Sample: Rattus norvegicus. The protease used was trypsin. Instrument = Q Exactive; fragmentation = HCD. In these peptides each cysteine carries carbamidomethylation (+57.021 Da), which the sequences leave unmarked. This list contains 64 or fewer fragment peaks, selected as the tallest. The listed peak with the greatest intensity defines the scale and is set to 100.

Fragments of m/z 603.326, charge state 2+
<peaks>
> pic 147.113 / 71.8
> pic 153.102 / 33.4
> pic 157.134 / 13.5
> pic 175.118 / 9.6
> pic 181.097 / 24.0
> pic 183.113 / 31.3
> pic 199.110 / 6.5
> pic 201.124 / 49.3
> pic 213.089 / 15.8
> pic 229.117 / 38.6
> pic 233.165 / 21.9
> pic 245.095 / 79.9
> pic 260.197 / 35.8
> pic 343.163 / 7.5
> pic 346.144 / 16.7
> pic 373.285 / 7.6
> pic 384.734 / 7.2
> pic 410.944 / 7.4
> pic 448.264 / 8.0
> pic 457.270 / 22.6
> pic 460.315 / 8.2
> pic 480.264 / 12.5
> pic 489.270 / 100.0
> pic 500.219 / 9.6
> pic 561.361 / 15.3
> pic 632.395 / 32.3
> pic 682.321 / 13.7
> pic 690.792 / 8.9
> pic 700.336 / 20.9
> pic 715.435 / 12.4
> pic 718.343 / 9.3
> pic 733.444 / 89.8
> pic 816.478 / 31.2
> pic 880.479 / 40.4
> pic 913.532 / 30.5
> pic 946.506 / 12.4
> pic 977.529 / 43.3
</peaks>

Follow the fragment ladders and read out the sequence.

With a charge of 2+, the precursor at m/z 603.326 amounts to 1204.637 Da as a neutral molecule.

y ladder (C-terminus first), start = water + proton (19.018):
y1 147.113: +128.095 = K
y2 260.197: +113.084 = L/I
y3 373.285: +113.088 = L/I
y4 460.315: +87.030 = S
y5 561.361: +101.046 = T
y6 632.395: +71.034 = A
y7 733.444: +101.049 = T
y8 880.479: +147.035 = M(+15.99)
y9 977.529: +97.050 = P
Going from the last y ion to the whole peptide (MH+): 228.12 = possibly D + L/I, or E + V

Combined: [228.12 Da]PM(ox)TATSLLK. These steps give only the mass of each gap. I and L are not distinguished.

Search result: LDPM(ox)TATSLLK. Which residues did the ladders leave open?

The gap of 228.12 is LD, calculated 228.111.
Peptide mass: 1204.637 Da (calculated).

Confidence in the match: 0.99
Fragment annotation: 489.270 = y9^2, 733.444 = y7, 245.095 = int PM(ox), 147.113 = y1, 201.124 = a2, 977.529 = y9, 880.479 = y8, 229.117 = b2, 260.197 = y2, 632.395 = y6, 816.478 = y8-64, 913.532 = y9-64, 457.270 = y9-64^2, 346.144 = int PM(ox)T, 561.361 = y5, 480.264 = y9-18^2, 715.435 = y7-18, 460.315 = y4, 373.285 = y3